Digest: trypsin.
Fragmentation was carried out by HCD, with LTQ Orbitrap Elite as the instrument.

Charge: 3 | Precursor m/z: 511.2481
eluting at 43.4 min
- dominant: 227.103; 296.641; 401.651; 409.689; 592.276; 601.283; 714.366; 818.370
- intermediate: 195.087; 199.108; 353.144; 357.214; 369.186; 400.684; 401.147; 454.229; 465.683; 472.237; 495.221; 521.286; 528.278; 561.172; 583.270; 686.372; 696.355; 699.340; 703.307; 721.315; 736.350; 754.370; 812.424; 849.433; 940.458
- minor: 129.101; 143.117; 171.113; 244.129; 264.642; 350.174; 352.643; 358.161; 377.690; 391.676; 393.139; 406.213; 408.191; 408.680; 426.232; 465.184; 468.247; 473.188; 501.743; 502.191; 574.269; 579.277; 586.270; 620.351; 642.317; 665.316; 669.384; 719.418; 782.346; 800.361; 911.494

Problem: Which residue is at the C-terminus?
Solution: K, lysine.

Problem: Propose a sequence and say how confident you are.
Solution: {"KDIDELPEPSNM[Oxidation]K": "very strong, 99%"}

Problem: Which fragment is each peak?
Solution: 408.191 -> y3; 495.221 -> y4; 592.276 -> y5; 296.641 -> y5^2; 721.315 -> y6; 818.370 -> y7; 409.689 -> y7^2; 244.129 -> b2; 357.214 -> b3; 472.237 -> b4; 601.283 -> b5; 714.366 -> b6; 406.213 -> b7^2; 940.458 -> b8; 129.101 -> y1-H2O; 528.278 -> y5-CH4SO; 574.269 -> y5-H2O; 264.642 -> y5-CH4SO^2; 703.307 -> y6-H2O; 754.370 -> y7-CH4SO; 800.361 -> y7-H2O; 377.690 -> y7-CH4SO^2; 400.684 -> y7-H2O^2; 227.103 -> b2-NH3; 454.229 -> b4-H2O; 583.270 -> b5-H2O; 696.355 -> b6-H2O; 686.372 -> a6; 358.161 -> IDE internal; 473.188 -> DIDE internal

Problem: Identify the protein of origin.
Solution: Pre-mRNA-splicing factor cwf28 (cwf28, O43031), residues 174 to 186.

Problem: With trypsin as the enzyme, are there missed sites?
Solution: 1, located after K1.

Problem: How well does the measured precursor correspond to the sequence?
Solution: By calculation the m/z is 511.2485, which means an error of -0.7 ppm.

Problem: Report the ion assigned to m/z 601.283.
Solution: The signal at m/z 601.283 is annotated b5: the first 5 residues (KDIDE), charge 1+.